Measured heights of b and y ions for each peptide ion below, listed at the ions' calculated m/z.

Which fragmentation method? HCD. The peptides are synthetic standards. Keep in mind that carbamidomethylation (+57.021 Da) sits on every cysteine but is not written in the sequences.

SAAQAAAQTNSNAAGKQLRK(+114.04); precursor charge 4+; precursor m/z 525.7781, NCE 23
701.381 Th, 100 y12++
650.858 Th, 64 y11++
593.836 Th, 43 y10++
500.246 Th, 30 b6
131.081 Th, 27 y1++
765.411 Th, 27 y13++
159.076 Th, 26 b2
800.929 Th, 20 y14++
429.209 Th, 18 b5
550.320 Th, 16 y9++
871.966 Th, 16 y16++
571.283 Th, 14 b7
230.114 Th, 11 b3
648.012 Th, 11 y18+++
699.342 Th, 10 b8
358.172 Th, 9 b4
467.923 Th, 9 y12+++
493.299 Th, 8 y8++
510.610 Th, 8 y13+++
534.289 Th, 8 y14+++
581.647 Th, 7 y16+++
836.448 Th, 7 y15++
624.333 Th, 6 y17+++
457.780 Th, 4 y7++
434.241 Th, 3 y11+++
557.968 Th, 3 y15+++

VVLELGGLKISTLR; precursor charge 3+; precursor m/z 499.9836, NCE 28
650.403 Th, 100 y12++
699.938 Th, 16 y13++
529.340 Th, 15 y10++
593.861 Th, 15 y11++
199.144 Th, 13 b2
472.798 Th, 6 y9++
476.283 Th, 3 y4
589.367 Th, 3 y5
944.589 Th, 3 y9
717.462 Th, 2 y6
1057.673 Th, 1 y10

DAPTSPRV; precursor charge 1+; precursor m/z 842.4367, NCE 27
727.410 Th, 100 y7
656.373 Th, 5 y6
371.240 Th, 3 y3
725.358 Th, 2 b7
458.272 Th, 1 y4

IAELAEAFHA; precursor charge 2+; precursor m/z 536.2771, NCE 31
185.128 Th, 100 b2
314.171 Th, 75 b3
645.299 Th, 66 y6
227.114 Th, 56 y2
887.426 Th, 49 y8
958.463 Th, 41 y9
758.383 Th, 40 y7
445.219 Th, 31 y4
574.262 Th, 31 y5
374.182 Th, 23 y3
427.255 Th, 8 b4
323.153 Th, 3 y6++
379.695 Th, 3 y7++
444.217 Th, 2 y8++

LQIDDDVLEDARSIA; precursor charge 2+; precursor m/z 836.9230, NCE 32
242.150 Th, 100 b2
1431.696 Th, 54 y13
874.463 Th, 46 y8
1318.612 Th, 46 y12
517.309 Th, 42 y5
761.379 Th, 25 y7
973.531 Th, 22 y9
1203.585 Th, 22 y11
632.336 Th, 20 y6
1088.558 Th, 19 y10
355.234 Th, 6 b3
446.272 Th, 6 y4
700.315 Th, 3 b6
799.383 Th, 3 b7
470.261 Th, 2 b4
585.288 Th, 2 b5

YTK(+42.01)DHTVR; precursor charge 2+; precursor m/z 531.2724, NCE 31
449.741 Th, 100 y7++
797.426 Th, 72 y6
399.217 Th, 63 y6++
512.294 Th, 61 y4
627.321 Th, 59 y5
175.119 Th, 31 y1
898.474 Th, 27 y7
375.235 Th, 22 y3
265.118 Th, 18 b2
274.187 Th, 9 y2
550.251 Th, 7 b4
435.224 Th, 5 b3
687.310 Th, 5 b5
788.357 Th, 4 b6
887.426 Th, 3 b7
256.651 Th, 1 y4++

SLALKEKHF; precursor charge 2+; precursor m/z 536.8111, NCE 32
872.499 Th, 100 y7
201.123 Th, 93 b2
272.160 Th, 90 b3
436.753 Th, 80 y7++
303.145 Th, 77 y2
688.378 Th, 69 y5
801.462 Th, 43 y6
166.086 Th, 39 y1
493.295 Th, 26 y8++
560.283 Th, 26 y4
642.382 Th, 26 b6
401.235 Th, 21 y6++
770.477 Th, 21 b7
454.272 Th, 15 b8++
431.240 Th, 12 y3
385.245 Th, 10 b4
344.692 Th, 8 y5++

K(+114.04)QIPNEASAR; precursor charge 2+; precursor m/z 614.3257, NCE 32
744.363 Th, 100 y7
857.448 Th, 35 y8
484.288 Th, 28 b3
371.204 Th, 10 b2
985.506 Th, 8 y9
404.225 Th, 4 y4
647.311 Th, 3 y6
175.119 Th, 2 y1
333.188 Th, 2 y3
372.685 Th, 1 y7++
533.268 Th, 1 y5

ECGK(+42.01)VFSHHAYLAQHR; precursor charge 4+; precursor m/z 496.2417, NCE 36
511.274 Th, 100 y4
858.458 Th, 93 y7
787.421 Th, 68 y6
440.236 Th, 56 y3
624.358 Th, 55 y5
175.119 Th, 53 y1
995.517 Th, 52 y8
683.842 Th, 50 y11++
498.262 Th, 48 y8++
733.376 Th, 41 y12++
312.178 Th, 38 y2
610.308 Th, 36 y10++
566.792 Th, 29 y9++
598.269 Th, 11 b10++
312.682 Th, 10 y5++
256.140 Th, 8 y4++
489.253 Th, 8 y12+++
290.081 Th, 7 b2
456.230 Th, 6 y11+++
156.593 Th, 5 y2++
429.733 Th, 5 y7++
332.510 Th, 4 y8+++
394.214 Th, 3 y6++
616.276 Th, 3 b5
407.207 Th, 2 y10+++
545.955 Th, 2 y13+++
562.751 Th, 2 b9++

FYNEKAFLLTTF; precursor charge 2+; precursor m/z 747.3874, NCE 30
267.134 Th, 100 y2
1013.509 Th, 48 b8
166.086 Th, 41 y1
1126.593 Th, 33 b9
900.425 Th, 28 b7
311.139 Th, 27 b2
368.182 Th, 16 y3
753.357 Th, 14 b6
554.225 Th, 12 b4
1227.641 Th, 11 b10
682.320 Th, 9 b5
425.182 Th, 8 b3
507.258 Th, 6 b8++
1183.636 Th, 6 y10
614.324 Th, 5 b10++

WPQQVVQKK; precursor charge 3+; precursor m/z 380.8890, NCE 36
275.208 Th, 100 y2
502.335 Th, 83 y4
147.113 Th, 78 y1
403.266 Th, 52 y3
412.198 Th, 48 b3
284.139 Th, 35 b2
601.403 Th, 35 y5
540.257 Th, 22 b4
729.462 Th, 22 y6
857.520 Th, 17 y7
477.790 Th, 13 y8++
251.671 Th, 4 y4++

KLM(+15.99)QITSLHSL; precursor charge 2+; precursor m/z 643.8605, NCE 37
110.071 Th, 100 imm H
356.193 Th, 26 y3
931.528 Th, 18 b8
818.444 Th, 9 b7
657.357 Th, 8 y6
132.102 Th, 6 y1
219.134 Th, 6 y2
630.364 Th, 5 b5
242.186 Th, 4 b2
534.797 Th, 4 b9++
556.309 Th, 4 y5
770.441 Th, 4 y7
469.277 Th, 3 y4
578.313 Th, 3 b10++
731.412 Th, 3 b6
1045.535 Th, 3 y9
517.280 Th, 2 b4
898.499 Th, 2 y8
1158.619 Th, 1 y10

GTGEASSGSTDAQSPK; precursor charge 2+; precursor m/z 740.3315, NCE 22
1064.485 Th, 100 y11
890.421 Th, 83 y9
977.453 Th, 83 y10
1135.523 Th, 53 y12
416.178 Th, 45 b5
661.297 Th, 45 y14++
331.198 Th, 43 y3
244.166 Th, 38 y2
345.140 Th, 32 b4
833.400 Th, 32 y8
503.210 Th, 28 b6
590.242 Th, 25 b7
746.368 Th, 25 y7
1149.465 Th, 21 b13
1236.497 Th, 19 b14
530.293 Th, 13 y5
645.320 Th, 11 y6
459.256 Th, 9 y4
632.786 Th, 9 y13++
647.263 Th, 9 b8
734.295 Th, 9 b9
950.370 Th, 9 b11
568.265 Th, 8 y12++
711.821 Th, 4 y15++
1021.407 Th, 4 b12

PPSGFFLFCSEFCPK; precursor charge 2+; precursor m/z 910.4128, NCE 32
244.166 Th, 100 y2
404.196 Th, 36 y3
1074.438 Th, 33 y8
746.387 Th, 27 b7
551.265 Th, 20 y4
633.303 Th, 20 b6
927.370 Th, 20 y7
1269.561 Th, 20 b11
1187.522 Th, 19 y9
147.113 Th, 18 y1
893.456 Th, 18 b8
486.235 Th, 17 b5
1334.591 Th, 15 y10
767.339 Th, 11 y6
861.886 Th, 11 y14++
282.145 Th, 10 b3
1053.486 Th, 8 b9
1416.629 Th, 8 b12
1625.713 Th, 8 y13
195.113 Th, 7 b2
339.166 Th, 7 b4
1538.681 Th, 7 y12
1576.660 Th, 7 b13
1722.766 Th, 6 y14
680.307 Th, 5 y5
1140.518 Th, 4 b10
1481.659 Th, 4 y11